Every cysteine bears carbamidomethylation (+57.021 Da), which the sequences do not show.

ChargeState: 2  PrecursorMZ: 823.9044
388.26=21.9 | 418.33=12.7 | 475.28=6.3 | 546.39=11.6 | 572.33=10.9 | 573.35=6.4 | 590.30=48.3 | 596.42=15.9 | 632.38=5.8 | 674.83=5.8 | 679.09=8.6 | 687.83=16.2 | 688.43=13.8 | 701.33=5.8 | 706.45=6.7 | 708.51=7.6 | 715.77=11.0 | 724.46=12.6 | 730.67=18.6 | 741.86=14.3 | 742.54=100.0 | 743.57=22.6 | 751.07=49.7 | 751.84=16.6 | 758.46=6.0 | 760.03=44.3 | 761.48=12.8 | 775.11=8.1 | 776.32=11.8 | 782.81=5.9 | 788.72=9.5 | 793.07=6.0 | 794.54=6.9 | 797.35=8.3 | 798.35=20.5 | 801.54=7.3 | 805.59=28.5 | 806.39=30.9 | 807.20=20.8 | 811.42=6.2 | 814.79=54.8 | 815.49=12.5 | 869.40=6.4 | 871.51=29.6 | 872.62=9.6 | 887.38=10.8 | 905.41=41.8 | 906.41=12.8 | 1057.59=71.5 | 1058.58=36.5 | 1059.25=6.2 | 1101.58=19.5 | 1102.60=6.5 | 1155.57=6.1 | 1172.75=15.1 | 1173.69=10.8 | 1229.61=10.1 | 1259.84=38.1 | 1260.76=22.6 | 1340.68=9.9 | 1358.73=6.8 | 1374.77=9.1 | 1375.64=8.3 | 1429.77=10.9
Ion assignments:
mz,ion
388.26,b4
418.33,y4
475.28,b5
546.39,y5
572.33,b6-H2O
590.30,b6
687.83,y12 2+
724.46,y7-H2O
742.54,y7
743.57,y7 M+1
751.07,b14 2+
758.46,b7-H2O
776.32,b7
814.79,parent-H2O 2+
871.51,y8
872.62,y8 M+1
887.38,b8-H2O
905.41,b8
906.41,b8 M+1
1057.59,y9
1058.58,y9 M+1
1101.58,b10
1102.60,b10 M+1
1155.57,y10-NH3
1172.75,y10
1173.69,y10 M+1
1229.61,b11
1259.84,y11
1260.76,y11 M+1
1340.68,b12-H2O
1358.73,b12
1374.77,y12
1375.64,y12 M+1
1429.77,b13
Proposed peptide: GSKDSDWEPVKEAAK
Posterior probability: 0.99
Calculated mass: 1645.7948 Da
Precursor error: -0.3 ppm
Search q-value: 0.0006
Source protein: Type 1 encapsulin shell protein (enc, I6WZG6)
Residues: 95-109
Precursor neutral mass: 1645.794 Da
Residues the ladder does not order: G1-K3, P9-V10

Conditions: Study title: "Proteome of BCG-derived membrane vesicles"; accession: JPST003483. The analysed material came from Mycobacterium tuberculosis variant bovis BCG. Proteins were cut into peptides with trypsin. MS instrument: LTQ Orbitrap Velos Pro. MS2 resolution: low (0.5 m/z tolerance).